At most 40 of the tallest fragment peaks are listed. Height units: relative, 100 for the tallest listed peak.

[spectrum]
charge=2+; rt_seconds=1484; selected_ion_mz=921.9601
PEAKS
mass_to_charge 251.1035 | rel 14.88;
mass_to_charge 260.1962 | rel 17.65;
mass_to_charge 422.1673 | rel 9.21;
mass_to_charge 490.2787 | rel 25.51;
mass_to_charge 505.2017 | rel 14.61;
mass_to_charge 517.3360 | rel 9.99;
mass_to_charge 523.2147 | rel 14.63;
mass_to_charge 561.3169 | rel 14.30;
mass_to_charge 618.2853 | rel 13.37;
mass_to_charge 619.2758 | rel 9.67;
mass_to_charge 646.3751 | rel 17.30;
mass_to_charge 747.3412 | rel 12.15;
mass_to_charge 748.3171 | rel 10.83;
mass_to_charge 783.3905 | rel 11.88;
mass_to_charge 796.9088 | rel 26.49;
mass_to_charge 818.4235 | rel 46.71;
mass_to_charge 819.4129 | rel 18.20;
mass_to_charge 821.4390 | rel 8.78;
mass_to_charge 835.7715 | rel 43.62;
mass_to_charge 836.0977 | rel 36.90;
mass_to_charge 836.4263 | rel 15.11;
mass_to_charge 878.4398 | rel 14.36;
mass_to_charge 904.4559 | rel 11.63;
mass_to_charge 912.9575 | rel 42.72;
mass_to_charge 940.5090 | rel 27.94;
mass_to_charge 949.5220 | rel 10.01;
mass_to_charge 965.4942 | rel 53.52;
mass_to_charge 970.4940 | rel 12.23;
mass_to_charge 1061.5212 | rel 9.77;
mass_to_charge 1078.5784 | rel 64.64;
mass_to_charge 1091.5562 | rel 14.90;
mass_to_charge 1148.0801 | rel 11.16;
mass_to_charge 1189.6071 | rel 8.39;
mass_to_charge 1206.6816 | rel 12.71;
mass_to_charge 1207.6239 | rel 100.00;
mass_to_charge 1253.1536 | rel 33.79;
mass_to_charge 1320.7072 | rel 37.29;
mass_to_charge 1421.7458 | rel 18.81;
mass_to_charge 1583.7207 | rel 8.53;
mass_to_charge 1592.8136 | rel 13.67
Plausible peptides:
1) SYGNTIELFGDEKEIK [0.99]
Monoisotopic mass: 1841.9047 Da
Precursor error: +0.5 ppm
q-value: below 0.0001
Precursor neutral mass: 1841.906 Da
Annotated peaks:
ion	m/z
b2	251.10
y2	260.20
b4	422.17
b5-H2O	505.20
y4	517.34
b5	523.21
b6-H2O	618.29
b6-NH3	619.28
y5	646.38
b7-H2O	747.34
b7-NH3	748.32
y14++	796.91
y7	818.42
b8	878.44
precursor-H2O++	912.96
y8	965.49
y9	1078.58
y10-H2O	1189.61
y10	1207.62
y11	1320.71
y12	1421.75
b14	1583.72
y14	1592.81

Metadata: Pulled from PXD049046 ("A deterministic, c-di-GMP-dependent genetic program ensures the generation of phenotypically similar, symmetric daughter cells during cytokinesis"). The sample was prepared from Myxococcus xanthus. Sample conditions: material: cells; treatment: biotin 100 µM and cephalexin 35 µg/ml; time: 4 h; medium: 1% CTT liquid medium; extract: streptavidin enrichment of biotinylated proteins, on-bead tryptic digest. Digestion was done with trypsin. Fragmentation was carried out by HCD, with Orbitrap Exploris 480 as the instrument.